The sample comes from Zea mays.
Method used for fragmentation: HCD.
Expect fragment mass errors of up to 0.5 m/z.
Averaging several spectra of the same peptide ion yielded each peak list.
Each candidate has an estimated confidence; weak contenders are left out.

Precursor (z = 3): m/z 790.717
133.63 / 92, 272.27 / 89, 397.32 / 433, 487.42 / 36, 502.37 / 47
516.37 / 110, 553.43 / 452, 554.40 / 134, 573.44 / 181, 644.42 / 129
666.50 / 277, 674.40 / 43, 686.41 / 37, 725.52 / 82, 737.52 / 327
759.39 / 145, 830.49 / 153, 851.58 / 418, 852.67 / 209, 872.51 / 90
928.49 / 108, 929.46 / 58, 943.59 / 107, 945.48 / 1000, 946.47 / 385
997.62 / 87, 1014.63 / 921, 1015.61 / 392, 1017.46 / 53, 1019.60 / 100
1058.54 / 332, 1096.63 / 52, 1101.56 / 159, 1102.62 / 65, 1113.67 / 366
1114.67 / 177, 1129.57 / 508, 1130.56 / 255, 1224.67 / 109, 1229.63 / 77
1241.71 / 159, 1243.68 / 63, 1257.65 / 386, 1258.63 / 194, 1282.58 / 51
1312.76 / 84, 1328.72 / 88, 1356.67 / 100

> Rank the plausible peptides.
WDRDEQDLAQVYNALGVSYK (high, 99%)

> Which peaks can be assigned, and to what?
y3 at 397.32; y5 at 553.43; y5 13C at 554.40; b4 at 573.44; y6 at 666.50; a5 at 674.40; y7 at 737.52; b6 at 830.49; y8 at 851.58; y8 13C at 852.67; b7-NH3 at 928.49; b7-NH3 13C at 929.46; b7 at 945.48; b7 13C at 946.47; y9-NH3 at 997.62; y9 at 1014.63; y9 13C at 1015.61; b8 at 1058.54; y10-NH3 at 1096.63; a9 at 1101.56; y10 at 1113.67; y10 13C at 1114.67; b9 at 1129.57; b9 13C at 1130.56; a10 at 1229.63; y11 at 1241.71; b10 at 1257.65; b10 13C at 1258.63; y12 at 1312.76; a11 at 1328.72; b11 at 1356.67